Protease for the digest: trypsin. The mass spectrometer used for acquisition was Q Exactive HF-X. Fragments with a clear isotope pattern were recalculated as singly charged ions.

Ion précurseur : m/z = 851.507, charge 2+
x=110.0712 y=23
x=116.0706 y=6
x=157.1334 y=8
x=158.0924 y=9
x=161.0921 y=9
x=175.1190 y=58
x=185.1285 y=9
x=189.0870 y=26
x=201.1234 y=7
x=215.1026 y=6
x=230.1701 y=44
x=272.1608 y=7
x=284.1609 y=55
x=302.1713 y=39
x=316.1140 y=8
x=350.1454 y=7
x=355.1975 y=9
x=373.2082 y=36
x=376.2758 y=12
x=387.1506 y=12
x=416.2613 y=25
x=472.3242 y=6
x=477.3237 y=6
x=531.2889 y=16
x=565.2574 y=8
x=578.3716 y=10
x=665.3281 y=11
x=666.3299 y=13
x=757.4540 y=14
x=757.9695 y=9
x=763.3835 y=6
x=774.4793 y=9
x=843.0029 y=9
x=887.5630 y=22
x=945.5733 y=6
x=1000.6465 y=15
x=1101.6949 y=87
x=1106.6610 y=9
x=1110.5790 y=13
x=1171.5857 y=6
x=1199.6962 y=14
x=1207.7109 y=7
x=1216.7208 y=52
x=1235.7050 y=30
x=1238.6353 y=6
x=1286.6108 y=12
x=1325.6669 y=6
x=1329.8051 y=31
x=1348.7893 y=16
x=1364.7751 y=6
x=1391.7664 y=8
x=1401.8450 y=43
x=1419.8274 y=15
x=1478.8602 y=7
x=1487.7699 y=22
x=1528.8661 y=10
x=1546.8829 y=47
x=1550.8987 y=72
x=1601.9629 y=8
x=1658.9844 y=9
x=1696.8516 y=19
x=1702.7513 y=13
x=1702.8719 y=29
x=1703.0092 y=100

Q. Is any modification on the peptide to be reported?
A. Yes. To be listed: a TMT 6/10/11-plex tag on K12.

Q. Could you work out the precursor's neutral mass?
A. 1700.999 Da [(m/z − 1.00728) × 2].

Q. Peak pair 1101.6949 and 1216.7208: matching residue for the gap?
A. The spacing comes out at 115.0259. That corresponds to aspartate (D), residue mass 115.0269.

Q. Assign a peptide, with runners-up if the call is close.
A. TSIAIDTIINQK[TMT6plex]R, near certain, 99%

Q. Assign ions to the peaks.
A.
- 158.09: y1-17
- 161.09: a2
- 175.12: y1
- 189.09: b2
- 230.17: whole tag
- 272.16: int. SIA
- 284.16: b3-18
- 302.17: b3
- 355.20: b4-18
- 373.21: b4
- 774.48: y4
- 887.56: y5
- 1000.65: y6
- 1101.69: y7
- 1199.70: y8-17
- 1216.72: y8
- 1329.81: y9